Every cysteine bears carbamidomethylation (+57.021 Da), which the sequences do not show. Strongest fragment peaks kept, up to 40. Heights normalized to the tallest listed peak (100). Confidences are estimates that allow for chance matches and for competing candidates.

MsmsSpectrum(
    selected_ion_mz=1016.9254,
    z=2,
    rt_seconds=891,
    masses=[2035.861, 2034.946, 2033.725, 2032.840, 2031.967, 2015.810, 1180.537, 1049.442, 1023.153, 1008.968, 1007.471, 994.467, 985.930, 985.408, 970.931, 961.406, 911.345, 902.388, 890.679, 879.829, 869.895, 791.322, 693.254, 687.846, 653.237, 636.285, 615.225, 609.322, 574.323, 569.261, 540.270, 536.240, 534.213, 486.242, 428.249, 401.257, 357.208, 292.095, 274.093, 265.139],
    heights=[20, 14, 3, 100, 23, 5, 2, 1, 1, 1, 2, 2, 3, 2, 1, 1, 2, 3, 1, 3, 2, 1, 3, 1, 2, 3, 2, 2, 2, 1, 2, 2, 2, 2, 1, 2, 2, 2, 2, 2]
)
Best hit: LVGSM(+15.99)GDDIIYCCENDR - high, 90%
Modifications: oxidation on M5 | Molecular formula: C81H129N23O32S3 | Precursor mass error: +1.3 ppm | Protein match: DUF5069 domain-containing protein (Amuc_0504, B2UNX2) | Location: 122-138
Ions assigned:
- y5, 693.254
- b4, 357.208
- b8, 791.322
- b11, 1180.537
- b5-H2O, 486.242
- parent, 2032.840

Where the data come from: The sample comes from Akkermansia muciniphila ATCC BAA-835. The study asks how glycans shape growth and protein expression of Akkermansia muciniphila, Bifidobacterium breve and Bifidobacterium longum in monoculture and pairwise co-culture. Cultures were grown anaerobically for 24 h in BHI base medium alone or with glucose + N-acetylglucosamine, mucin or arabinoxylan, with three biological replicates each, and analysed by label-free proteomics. Recorded for this sample: strain: ATCC BAA-835; treatment: monoculture; medium: BHI base medium; material: cell pellet; time: 24 h. The proteins were cleaved with trypsin. The instrument was timsTOF Pro.